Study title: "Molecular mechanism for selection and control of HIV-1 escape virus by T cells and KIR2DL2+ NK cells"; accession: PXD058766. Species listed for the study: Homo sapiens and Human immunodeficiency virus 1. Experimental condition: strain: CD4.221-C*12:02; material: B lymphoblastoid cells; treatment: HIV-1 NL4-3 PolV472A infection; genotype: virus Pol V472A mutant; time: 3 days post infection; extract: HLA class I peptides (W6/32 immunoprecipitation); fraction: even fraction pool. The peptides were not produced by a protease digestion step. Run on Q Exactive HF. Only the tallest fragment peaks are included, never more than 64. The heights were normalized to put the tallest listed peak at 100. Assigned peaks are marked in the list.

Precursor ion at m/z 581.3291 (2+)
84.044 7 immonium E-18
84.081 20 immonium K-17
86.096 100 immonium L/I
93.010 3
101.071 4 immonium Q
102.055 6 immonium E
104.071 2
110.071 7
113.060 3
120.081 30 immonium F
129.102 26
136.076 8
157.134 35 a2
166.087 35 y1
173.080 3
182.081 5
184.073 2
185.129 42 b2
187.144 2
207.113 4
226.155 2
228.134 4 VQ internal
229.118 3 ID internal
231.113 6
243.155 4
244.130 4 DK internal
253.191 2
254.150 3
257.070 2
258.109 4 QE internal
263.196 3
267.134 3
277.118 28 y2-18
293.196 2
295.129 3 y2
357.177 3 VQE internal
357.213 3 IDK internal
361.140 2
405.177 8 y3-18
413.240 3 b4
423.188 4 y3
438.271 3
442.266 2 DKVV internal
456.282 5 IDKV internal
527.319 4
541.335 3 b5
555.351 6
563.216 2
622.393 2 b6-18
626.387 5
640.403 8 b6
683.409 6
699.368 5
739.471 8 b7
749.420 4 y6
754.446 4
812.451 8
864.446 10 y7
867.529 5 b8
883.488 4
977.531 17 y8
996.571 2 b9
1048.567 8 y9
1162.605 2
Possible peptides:
* IAIDKVVQEF 99%
Modifications: none
Elemental formula: C54H88N12O16
Calculated mass: 1160.6441 Da
Precursor error: -0.4 ppm
Matched intensity: 74%
Species: Homo sapiens
Measured neutral mass: 1160.644 Da